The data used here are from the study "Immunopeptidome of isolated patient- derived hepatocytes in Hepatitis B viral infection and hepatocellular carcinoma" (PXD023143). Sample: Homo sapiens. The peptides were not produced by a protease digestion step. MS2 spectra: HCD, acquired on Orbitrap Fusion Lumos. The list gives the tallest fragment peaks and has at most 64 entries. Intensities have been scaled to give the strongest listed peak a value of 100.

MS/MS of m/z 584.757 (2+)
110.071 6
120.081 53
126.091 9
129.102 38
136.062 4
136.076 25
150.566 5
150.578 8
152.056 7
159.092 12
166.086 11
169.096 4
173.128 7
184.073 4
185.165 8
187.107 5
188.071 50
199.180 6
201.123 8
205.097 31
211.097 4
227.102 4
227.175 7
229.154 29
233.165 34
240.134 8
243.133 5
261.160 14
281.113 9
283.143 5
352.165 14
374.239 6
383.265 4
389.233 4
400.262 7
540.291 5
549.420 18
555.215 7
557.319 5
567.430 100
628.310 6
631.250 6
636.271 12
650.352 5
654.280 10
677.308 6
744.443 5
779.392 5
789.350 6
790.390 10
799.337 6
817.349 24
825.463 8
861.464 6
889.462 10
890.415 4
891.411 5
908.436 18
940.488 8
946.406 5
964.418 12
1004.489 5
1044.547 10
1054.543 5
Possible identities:
* GTHDGSVYFW: strong, 90%
Modified residues: none
Chemical formula: C55H69N13O16
Explained intensity: 28%
Cleavages seen: 4 of 9
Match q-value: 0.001
Taxon: Homo sapiens
Precursor neutral mass: 1167.499 Da
Order not shown by the fragments: G1-S6
Marked peaks: 120.081 -> Imm-F; 205.097 -> y(1); 136.076 -> Imm-Y; 817.349 -> b(8); 352.165 -> y(2); 964.418 -> b(9); 636.271 -> b(7)-H2O; 159.092 -> Imm-W; 654.280 -> b(7); 555.215 -> b(6); 799.337 -> b(8)-H2O; 110.071 -> Imm-H; 789.350 -> a(8); 946.406 -> b(9)-H2O